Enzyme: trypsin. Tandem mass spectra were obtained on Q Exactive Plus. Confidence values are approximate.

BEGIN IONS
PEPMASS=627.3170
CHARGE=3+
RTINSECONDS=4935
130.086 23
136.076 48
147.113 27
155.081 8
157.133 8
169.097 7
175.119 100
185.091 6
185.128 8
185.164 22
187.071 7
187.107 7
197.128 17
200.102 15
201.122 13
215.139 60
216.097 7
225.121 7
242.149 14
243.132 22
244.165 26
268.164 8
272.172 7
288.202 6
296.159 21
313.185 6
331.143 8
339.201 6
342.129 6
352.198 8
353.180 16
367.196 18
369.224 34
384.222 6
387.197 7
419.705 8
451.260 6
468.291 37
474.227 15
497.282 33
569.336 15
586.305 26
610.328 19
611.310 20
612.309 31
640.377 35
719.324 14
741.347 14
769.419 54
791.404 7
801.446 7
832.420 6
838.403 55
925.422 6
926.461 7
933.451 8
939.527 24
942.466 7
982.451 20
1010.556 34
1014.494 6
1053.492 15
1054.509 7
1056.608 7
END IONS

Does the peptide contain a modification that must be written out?
Modifications to report: none.

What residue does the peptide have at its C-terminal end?
Arginine [R].

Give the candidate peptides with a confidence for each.
1. MAQALALQAGSPEDGAPPR 99%

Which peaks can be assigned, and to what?
175.119: y1+
272.172: y2+
369.224: y3+
497.282: y5+
612.309: y6+
741.347: y7+
838.403: y8+
419.705: y8++
982.451: y10+
1053.492: y11+
331.143: b3+
586.305: b6+
352.198: y3-NH3+
216.097: int. AGS
313.185: int. QAL
342.129: int. PED
384.222: int. AQAL